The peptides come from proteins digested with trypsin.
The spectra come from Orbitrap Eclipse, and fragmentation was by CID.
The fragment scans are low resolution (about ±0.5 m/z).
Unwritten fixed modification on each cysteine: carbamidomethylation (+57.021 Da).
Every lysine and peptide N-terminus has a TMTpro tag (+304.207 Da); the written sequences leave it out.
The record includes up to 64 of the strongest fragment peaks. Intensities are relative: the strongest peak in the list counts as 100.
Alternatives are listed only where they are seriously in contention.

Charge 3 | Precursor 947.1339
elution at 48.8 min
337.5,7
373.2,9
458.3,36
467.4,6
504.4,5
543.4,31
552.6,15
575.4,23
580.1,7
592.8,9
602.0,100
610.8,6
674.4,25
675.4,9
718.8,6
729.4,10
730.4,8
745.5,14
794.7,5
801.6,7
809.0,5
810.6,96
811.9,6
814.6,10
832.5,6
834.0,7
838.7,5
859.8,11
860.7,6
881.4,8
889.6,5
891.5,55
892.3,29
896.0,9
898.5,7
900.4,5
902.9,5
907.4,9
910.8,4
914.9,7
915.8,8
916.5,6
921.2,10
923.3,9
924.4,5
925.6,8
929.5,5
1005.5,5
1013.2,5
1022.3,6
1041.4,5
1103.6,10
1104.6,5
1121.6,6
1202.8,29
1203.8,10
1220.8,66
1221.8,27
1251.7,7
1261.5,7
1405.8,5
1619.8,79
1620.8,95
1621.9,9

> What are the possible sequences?
AQAVASTSTVPSPSQTMPSCTSPSR
How sure: very high, 99%

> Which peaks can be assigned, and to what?
y8+ = 891.5 | y11+ = 1251.7 | y15+ = 1619.8 | y15++ = 810.6 | y16++ = 859.8 | b2+ = 504.4 | b3+ = 575.4 | b4+ = 674.4 | b5+ = 745.5 | b6+ = 832.5 | b9+ = 1121.6 | b10+ = 1220.8 | y9-NH3+ = 1005.5 | y15-H2O++ = 801.6 | b6-H2O+ = 814.6 | b9-H2O+ = 1103.6 | b10-H2O+ = 1202.8 | b4+ M+1 = 675.4 | y8+ M+1 = 892.3 | b10-H2O+ M+1 = 1203.8 | b10+ M+1 = 1221.8 | y15+ M+1 = 1620.8

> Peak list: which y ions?
y8, y11, y15 and y16.

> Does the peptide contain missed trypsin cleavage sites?
None.

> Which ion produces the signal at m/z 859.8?
The ion y16++ gives the peak at m/z 859.8; it corresponds to the last 16 residues (VPSPSQTMPSCTSPSR), charge 2+.

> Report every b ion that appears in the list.
b2, b3, b4, b5, b6, b9 and b10.